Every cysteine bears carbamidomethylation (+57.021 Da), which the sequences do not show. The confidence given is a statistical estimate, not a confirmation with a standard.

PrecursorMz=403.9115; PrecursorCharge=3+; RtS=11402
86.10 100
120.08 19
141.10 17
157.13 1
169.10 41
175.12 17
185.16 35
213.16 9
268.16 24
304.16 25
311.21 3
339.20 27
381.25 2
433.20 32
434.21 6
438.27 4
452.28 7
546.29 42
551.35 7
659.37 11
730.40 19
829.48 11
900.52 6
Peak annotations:
86.10	immonium L/I
141.10	int(PA-CO)
169.10	int(PA)
175.12	y1
185.16	a2
213.16	b2
268.16	int(PAV)
304.16	y2
339.20	int(PAVA)
381.25	b4
433.20	y3
452.28	int(PAVAI)
546.29	y4
551.35	b6
659.37	y5
730.40	y6
829.48	y7
900.52	y8
Best match: VLPAVAILEER
Probability: 0.99
Modified residues: none | Calculated monoisotopic mass: 1208.7129 Da | Intensity explained: 93% | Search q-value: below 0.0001 | Neutral mass: 1208.713 Da

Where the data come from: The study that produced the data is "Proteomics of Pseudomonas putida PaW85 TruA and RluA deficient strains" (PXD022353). The sample originates from Pseudomonas putida KT2440. The sample: strain: PaW85 (KT2440 isogenic); material: whole cells; genotype: wild type; medium: M9 glucose + casamino acids; time: mid-log phase. The enzyme used for digestion was trypsin. Run on LTQ Orbitrap XL.